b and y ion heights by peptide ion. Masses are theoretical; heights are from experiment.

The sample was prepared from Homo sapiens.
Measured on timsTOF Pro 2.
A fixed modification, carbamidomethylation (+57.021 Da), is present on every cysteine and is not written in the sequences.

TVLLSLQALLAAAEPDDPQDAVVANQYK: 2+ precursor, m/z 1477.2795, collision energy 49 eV
(438.235,75) "y3"
(552.278,83) "y4"
(623.315,67) "y5"
(627.408,43) "b6"
(722.383,100) "y6"
(826.503,69) "b8"
(892.489,41) "y8"
(939.587,35) "b9"
(1052.671,57) "b10"
(1123.708,41) "b11"
(1194.746,58) "b12"
(1232.627,50) "y11"
(1265.783,80) "b13"
(1394.825,35) "b14"
(1559.734,43) "y14"
(1688.776,51) "y15"

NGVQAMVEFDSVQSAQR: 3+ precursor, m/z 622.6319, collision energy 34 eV
(271.140,76) "b3"
(374.215,79) "y3"
(461.247,49) "y4"
(470.236,50) "b5"
(583.775,71) "y10^2"
(589.305,86) "y5"
(601.276,71) "b6"
(688.374,100) "y6"
(700.345,8) "b7"
(775.406,31) "y7"
(829.387,52) "b8"
(890.433,63) "y8"
(976.456,38) "b9"
(1037.501,34) "y9"
(1091.483,33) "b10"
(1166.544,19) "y10"

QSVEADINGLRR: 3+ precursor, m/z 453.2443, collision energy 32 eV
(251.166,38) "y4^2"
(308.188,19) "y5^2"
(364.730,76) "y6^2"
(457.762,30) "y8^2"
(501.326,44) "y4"
(522.283,100) "y9^2"
(571.817,24) "y10^2"
(615.333,24) "y11^2"
(615.369,45) "y5"
(728.453,22) "y6"
(843.480,13) "y7"
(914.517,19) "y8"
(1043.559,21) "y9"